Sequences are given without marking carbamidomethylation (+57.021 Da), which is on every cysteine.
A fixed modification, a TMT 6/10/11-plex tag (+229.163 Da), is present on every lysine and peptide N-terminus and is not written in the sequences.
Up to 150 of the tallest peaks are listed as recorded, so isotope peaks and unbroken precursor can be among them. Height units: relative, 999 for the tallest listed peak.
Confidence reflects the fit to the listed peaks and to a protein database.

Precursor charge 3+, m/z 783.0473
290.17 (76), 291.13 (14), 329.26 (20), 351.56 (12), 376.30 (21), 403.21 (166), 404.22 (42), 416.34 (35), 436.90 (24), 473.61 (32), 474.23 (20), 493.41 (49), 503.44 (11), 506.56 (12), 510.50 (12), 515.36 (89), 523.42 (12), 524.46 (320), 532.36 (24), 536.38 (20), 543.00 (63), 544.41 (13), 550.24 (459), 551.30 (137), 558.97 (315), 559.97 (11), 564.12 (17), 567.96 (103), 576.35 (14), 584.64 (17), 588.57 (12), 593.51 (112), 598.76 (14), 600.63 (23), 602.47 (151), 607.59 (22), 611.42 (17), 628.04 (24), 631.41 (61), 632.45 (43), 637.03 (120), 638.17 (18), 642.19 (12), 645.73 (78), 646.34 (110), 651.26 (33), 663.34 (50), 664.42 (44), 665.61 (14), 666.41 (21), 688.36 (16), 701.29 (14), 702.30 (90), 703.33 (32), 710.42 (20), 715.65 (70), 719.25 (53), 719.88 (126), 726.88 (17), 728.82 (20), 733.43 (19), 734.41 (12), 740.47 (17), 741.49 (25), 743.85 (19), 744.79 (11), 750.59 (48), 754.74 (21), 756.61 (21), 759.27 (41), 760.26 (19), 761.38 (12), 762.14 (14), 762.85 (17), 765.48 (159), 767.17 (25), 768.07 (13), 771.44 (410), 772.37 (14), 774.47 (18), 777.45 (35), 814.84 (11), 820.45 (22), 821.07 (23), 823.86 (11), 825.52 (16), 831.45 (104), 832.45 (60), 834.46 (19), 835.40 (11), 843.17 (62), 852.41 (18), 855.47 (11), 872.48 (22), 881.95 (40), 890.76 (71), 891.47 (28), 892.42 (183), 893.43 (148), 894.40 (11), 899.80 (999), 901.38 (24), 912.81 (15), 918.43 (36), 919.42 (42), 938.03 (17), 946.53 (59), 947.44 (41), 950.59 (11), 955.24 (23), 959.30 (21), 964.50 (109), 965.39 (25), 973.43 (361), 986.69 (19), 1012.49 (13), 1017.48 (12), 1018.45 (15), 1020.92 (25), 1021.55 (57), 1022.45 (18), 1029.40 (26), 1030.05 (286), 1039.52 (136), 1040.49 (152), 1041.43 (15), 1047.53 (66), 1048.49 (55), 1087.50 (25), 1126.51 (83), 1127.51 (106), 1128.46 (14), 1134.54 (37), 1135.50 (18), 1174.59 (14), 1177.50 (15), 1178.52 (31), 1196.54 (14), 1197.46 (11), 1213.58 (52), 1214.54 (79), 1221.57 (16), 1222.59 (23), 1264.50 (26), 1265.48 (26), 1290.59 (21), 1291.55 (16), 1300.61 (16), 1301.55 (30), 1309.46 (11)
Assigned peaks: 290.17 (y2), 329.26 (b1), 403.21 (y3), 404.22 (y3 isotope), 416.34 (b2), 524.46 (b8++), 550.24 (y4), 551.30 (y4 isotope), 558.97 (b9-H2O++), 567.96 (b9++), 602.47 (b10-H2O++), 631.41 (b4), 646.34 (y5-NH3), 663.34 (y5), 702.30 (b5), 703.33 (b5 isotope), 777.45 (y6), 831.45 (b6), 832.45 (b6 isotope), 892.42 (y7), 899.80 (b15++), 946.53 (b7), 947.44 (b7 isotope), 973.43 (b16++), 1039.52 (y8), 1047.53 (b8), 1048.49 (b8 isotope), 1126.51 (y9), 1134.54 (b9), 1135.50 (b9 isotope), 1213.58 (y10), 1290.59 (b11-H2O), 1291.55 (b11-H2O isotope)
Likeliest peptide: VSSQAEDTSSSFDNLFIDR
Est. probability: 0.99
Modifications: only the fixed ones
Molecular formula: C97[13C]4H156N25[15N]O38
Calculated mass: 2346.1178 Da
Precursor error: +1.0 ppm
Matched intensity: 51%
Protein: DNA-directed RNA polymerase II subunit GRINL1A (POLR2M, P0CAP2)
Position in protein: 177-195
Residues the ladder does not order: S3-Q4, D18-R19

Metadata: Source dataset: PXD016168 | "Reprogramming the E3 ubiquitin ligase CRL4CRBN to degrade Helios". The sample was taken from Homo sapiens. Conditions of this sample: run type: fraction series; strain: Jurkat; material: cells; health: T-cell acute lymphoblastic leukemia cell line; time: 4 hours; tmt channels: vehicle (DMSO) x3, ALV1 1 µM, ALV2 1 µM; fraction: 5. Enzymatic digestion was performed using trypsin. Peptides were fragmented with CID and the spectra were recorded on Orbitrap Fusion Lumos. Fragment tolerance: 0.5 m/z.